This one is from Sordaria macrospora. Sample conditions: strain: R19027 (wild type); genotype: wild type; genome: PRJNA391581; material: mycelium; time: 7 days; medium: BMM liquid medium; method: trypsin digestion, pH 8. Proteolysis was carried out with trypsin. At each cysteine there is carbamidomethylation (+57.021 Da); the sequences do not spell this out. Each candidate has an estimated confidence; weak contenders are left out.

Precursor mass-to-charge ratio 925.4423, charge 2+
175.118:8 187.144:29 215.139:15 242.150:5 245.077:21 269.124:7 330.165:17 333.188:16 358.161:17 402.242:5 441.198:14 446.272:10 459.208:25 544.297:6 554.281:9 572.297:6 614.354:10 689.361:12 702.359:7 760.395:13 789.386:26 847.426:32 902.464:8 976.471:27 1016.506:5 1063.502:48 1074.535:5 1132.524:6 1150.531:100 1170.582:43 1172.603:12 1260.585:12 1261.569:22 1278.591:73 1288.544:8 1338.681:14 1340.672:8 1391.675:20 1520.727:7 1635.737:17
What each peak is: y1 175.118; a2 187.144; b2 215.139; int. LQ 242.150; int. DE 245.077; b3 330.165; y3 333.188; int. IDE 358.161; b4-H2O 441.198; y4 446.272; b4 459.208; a5 544.297; b5-H2O 554.281; b5 572.297; y6 689.361; y7 760.395; y8 847.426; y9 976.471; y10 1063.502; y11-H2O 1132.524; y11 1150.531; y12-H2O 1260.585; y12-NH3 1261.569; y12 1278.591; y13 1391.675; y14 1520.727; y15 1635.737
Peptide matches: {"TIDELQSSESANELSAR": "confident, 99%"}
Modified residues: none
Calculated mass: 1848.8701 Da
Cleavages seen: 13 of 16
Precursor neutral mass: 1848.870 Da